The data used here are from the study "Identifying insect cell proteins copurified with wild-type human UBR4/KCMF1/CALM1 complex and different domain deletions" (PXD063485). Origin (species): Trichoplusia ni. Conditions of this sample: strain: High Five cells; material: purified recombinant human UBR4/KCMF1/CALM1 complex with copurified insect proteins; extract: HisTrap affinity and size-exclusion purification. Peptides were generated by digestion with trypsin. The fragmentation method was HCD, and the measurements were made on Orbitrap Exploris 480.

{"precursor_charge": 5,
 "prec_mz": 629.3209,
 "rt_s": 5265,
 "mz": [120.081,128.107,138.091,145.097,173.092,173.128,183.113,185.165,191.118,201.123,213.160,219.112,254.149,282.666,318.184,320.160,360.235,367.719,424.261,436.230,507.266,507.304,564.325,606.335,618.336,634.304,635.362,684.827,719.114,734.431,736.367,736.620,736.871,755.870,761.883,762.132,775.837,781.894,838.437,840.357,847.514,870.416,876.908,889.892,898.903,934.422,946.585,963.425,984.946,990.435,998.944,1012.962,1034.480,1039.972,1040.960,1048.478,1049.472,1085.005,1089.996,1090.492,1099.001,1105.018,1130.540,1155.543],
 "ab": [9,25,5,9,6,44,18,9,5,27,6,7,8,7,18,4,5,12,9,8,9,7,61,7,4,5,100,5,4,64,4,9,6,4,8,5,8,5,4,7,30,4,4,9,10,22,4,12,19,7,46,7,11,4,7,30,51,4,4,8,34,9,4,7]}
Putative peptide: VTAFVPRDGC(cam)LNHIEENDEVLVAGFGRK
Confidence: 90%
Modified residues: carbamidomethylation on C10 | Elemental formula: C137H216N40O43S | Calculated monoisotopic mass: 3141.5666 Da | Protein: Small ribosomal subunit protein uS12 (LOC113494599, A0A7E5VKI7) | Residues: 81-108 | Measured neutral mass: 3141.568 Da | Order not shown by the fragments: V1-T2, A3-H13, E15-D18, G26-K28
Interpreted peaks: 120.081 imm(F), 145.097 int TA-CO, 173.092 int TA, 173.128 a2, 183.113 b2-H2O, 185.165 int VL-CO, 191.118 int AF-CO, 201.123 b2, 213.160 int VL, 219.112 int AF, 254.149 b3-H2O, 282.666 y5^2+, 318.184 y6^2+, 320.160 int TAF, 360.235 y3, 367.719 y7^2+, 424.261 y8^2+, 507.304 y4, 564.325 y5, 618.336 y6-NH3, 635.362 y6, 734.431 y7, 781.894 y14^2+, 838.437 y15^2+, 847.514 y8, 946.585 y9, 1034.480 b18^2+, 1089.996 b19-H2O^2+, 1090.492 b19-NH3^2+, 1099.001 b19^2+